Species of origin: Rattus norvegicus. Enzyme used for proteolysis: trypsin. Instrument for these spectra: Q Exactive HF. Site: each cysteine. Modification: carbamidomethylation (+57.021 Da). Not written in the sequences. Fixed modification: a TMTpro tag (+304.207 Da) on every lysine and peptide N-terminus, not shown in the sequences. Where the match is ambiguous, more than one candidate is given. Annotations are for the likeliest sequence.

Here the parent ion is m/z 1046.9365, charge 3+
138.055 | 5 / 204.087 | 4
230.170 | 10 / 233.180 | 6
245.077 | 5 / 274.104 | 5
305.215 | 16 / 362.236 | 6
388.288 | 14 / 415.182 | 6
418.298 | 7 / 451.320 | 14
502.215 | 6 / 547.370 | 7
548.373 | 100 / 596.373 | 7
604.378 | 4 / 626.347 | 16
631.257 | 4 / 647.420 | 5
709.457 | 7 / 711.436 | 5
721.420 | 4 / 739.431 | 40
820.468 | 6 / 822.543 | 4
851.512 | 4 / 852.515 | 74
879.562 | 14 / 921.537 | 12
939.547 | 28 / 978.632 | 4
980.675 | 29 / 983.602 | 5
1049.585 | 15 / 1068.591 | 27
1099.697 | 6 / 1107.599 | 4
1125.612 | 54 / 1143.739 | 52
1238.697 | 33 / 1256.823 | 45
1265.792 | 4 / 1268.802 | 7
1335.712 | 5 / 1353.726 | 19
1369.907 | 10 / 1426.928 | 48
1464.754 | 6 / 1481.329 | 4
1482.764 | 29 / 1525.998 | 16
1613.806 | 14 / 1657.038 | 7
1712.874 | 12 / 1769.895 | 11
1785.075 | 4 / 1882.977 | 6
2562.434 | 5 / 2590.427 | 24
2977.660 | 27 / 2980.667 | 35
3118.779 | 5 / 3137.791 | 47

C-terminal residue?
K = lysine.

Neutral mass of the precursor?
A neutral mass of 3137.788 Da follows from (m/z − 1.00728) × 3.

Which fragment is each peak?
mz,ion
451.320,y1 +K
548.373,y2 +P
980.675,y3 +K
1143.739,y4 +Y
1256.823,y5 +I
1369.907,y6 +I
1426.928,y7 +G
1525.998,y8 +V
1657.038,y9 +M
362.236,b1 +G
626.347,b3 +YT
739.431,b4 +L
852.515,b5 +L
939.547,b6 +S
1068.591,b7 +E
1125.612,b8 +G
1238.697,b9 +I
1353.726,b10 +D
1482.764,b11 +E
1613.806,b12 +M
1712.874,b13 +V
1769.895,b14 +G
1882.977,b15 +I
721.420,b4-H2O
921.537,b6-H2O
1107.599,b8-H2O
1335.712,b10-H2O
1464.754,b11-H2O
711.436,a4
245.077,internal DE
274.104,internal SEG
415.182,internal EGID
596.373,internal YK
709.457,internal IYK
822.543,internal IIYK
305.215,tag ion

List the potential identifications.
GYTLLSEGIDEMVGIIYKPK - 99%